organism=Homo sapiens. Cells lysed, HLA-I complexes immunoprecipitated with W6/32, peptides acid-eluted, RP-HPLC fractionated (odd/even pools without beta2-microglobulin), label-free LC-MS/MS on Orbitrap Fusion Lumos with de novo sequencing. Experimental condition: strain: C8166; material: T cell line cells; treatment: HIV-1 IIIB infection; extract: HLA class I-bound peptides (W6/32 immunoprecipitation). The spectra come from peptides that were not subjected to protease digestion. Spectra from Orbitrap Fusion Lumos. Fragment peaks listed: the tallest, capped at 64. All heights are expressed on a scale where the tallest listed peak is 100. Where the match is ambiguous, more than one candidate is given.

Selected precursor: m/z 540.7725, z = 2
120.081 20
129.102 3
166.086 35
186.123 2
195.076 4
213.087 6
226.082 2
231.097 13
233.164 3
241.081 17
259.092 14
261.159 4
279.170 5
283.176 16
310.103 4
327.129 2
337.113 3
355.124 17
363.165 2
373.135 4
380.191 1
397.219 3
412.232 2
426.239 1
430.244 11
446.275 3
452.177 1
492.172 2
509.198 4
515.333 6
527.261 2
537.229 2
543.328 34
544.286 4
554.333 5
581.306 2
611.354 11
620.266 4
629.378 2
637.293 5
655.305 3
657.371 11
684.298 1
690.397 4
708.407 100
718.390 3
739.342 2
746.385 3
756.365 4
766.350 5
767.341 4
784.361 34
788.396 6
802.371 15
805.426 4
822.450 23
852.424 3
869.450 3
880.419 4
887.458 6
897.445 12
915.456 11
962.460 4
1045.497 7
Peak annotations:
- y_1 +F, 166.086
- y_2 +L, 279.170
- y_3 +F, 426.239
- y_4 +K, 554.333
- y_5 +G, 611.354
- y_6 +P, 708.407
- y_7 +N, 822.450
- b_2 +EE, 259.092
- b_3 +N, 373.135
- b_6 +PGK, 655.305
- b_7 +F, 802.371
- b_8 +L, 915.456
- y_2-18, 261.159
- y_7-17, 805.426
- b_2-18, 241.081
- b_3-18, 355.124
- b_4-18, 452.177
- b_5-18, 509.198
- b_6-18, 637.293
- b_7-18, 784.361
- b_8-18, 897.445
- a_2, 231.097
- a_8, 887.458
- GK internal, 186.123
- PGK internal, 283.176
- NPGK internal, 397.219
- PGKF internal, 430.244
- GKFL internal, 446.275
- PGKFL internal, 543.328
- immonium F, 120.081
Possible peptides: {"EENPGKFLF": 0.99}
Formula: C51H73N11O15; Theoretical neutral mass: 1079.5288 Da; Matched intensity: 79%; Cleavages seen: 7 of 8; Source protein: Rho GTPase-activating protein 24 (ARHGAP24, Q8N264); Residues: 77-85; Organism: Homo sapiens; Order not fixed by the main ion series: none